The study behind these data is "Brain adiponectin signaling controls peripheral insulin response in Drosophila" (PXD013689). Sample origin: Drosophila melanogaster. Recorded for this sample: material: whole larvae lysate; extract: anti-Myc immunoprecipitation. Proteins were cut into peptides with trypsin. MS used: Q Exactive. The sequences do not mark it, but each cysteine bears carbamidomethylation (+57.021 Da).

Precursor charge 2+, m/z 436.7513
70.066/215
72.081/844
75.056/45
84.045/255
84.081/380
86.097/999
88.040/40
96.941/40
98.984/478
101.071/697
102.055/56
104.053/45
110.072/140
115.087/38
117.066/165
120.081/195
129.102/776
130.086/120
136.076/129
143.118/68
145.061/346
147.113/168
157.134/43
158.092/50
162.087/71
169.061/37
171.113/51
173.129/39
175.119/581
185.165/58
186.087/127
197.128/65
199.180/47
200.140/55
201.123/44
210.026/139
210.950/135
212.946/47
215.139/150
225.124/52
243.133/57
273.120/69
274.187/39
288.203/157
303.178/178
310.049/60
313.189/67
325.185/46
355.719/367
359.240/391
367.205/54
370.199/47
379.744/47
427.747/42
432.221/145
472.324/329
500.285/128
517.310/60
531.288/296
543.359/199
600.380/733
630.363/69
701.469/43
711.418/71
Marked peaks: 175.119: y1 +R; 288.203: y2 +I; 359.240: y3 +A; 472.324: y4 +I; 543.359: y5 +A; 600.380: y6 +G; 145.061: b2 +SG; 273.120: b3 +Q; 158.092: y1-NH3; 711.418: y7-NH3; 117.066: a2; 427.747: prec-H2O++; 313.189: internal-GAIA; 84.045: Imm-Q-NH3; 86.097: Imm-L/I; 101.071: Imm-Q
Likeliest peptide: SGQGAIAIR (prob. 99%)
Chemical formula: C36H65N13O12 | Calculated mass: 871.4876 Da | Intensity explained: 44% | Backbone bonds with an ion: 7 of 8 | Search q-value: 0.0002 | Species: Drosophila melanogaster